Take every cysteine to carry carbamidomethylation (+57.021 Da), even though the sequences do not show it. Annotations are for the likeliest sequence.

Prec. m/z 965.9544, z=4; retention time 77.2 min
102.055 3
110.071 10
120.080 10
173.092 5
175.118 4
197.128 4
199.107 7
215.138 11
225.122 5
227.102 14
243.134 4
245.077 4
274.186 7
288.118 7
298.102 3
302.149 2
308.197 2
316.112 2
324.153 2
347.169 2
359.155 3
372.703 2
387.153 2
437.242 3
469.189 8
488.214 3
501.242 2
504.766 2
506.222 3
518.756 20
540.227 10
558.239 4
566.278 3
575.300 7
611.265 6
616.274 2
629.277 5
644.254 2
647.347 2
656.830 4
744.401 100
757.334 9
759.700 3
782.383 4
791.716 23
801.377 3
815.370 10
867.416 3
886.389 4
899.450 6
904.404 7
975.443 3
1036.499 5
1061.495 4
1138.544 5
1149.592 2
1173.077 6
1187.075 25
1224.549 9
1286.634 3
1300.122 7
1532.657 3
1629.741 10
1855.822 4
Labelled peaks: [(175.118, "y1"), (274.186, "y2"), (647.347, "y5"), (744.401, "y6"), (372.703, "y6++"), (1061.495, "y9"), (1224.549, "y10"), (1138.544, "y19++"), (1187.075, "y20++"), (791.716, "y20+++"), (1300.122, "y22++"), (243.134, "b2"), (558.239, "b5"), (629.277, "b6"), (757.334, "b7"), (904.404, "b8"), (975.443, "b9"), (225.122, "b2-H2O"), (469.189, "b4-H2O"), (540.227, "b5-H2O"), (611.265, "b6-H2O"), (886.389, "b8-H2O"), (102.055, "a1"), (215.138, "a2"), (173.092, "int(AT)"), (199.107, "int(PE-CO)"), (227.102, "int(PE)"), (245.077, "int(ED)"), (288.118, "int(TAD)"), (298.102, "int(EDA-H2O)"), (308.197, "int(PPL)"), (316.112, "int(EDA)"), (324.153, "int(PEP)"), (347.169, "int(AQF)"), (359.155, "int(ATAD)"), (387.153, "int(EDAA)"), (437.242, "int(EPPL)"), (501.242, "int(HIYS)"), (566.278, "int(PPLEE)"), (110.071, "Imm-H"), (120.080, "Imm-F")]
Top hit: EIEDAAQFATADPEPPLEELGYHIYSS(+27.99)DPPFEVR (0.20) or EIEDAAQFATADPEPPLEELGYHIYS(+27.99)SDPPFEVR (0.20)
The doubt is over which residue is modified.

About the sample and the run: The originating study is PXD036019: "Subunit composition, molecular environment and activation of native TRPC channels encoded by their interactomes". Organisms in this study: Mus musculus and Rattus norvegicus. The protease used was trypsin.